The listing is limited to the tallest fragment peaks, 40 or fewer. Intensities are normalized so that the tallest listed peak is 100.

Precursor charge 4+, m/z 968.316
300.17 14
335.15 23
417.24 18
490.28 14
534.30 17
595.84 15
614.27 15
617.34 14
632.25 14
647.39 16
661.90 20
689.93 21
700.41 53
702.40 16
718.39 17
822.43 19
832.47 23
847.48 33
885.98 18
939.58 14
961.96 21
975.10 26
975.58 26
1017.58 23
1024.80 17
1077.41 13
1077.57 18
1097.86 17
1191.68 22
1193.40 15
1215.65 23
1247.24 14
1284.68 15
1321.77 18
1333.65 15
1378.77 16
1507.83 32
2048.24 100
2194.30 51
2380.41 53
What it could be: not identified

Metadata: The analysed material came from Mus musculus. Experimental condition: material: sperm from caudal epididymis; time: 8 weeks old; multiplexed genotypes: Tmem232 knockout and wild type. Enzymatic digestion was performed using trypsin. Note that the instrument was timsTOF Pro. Fragments with a clear isotope pattern were recalculated as singly charged ions.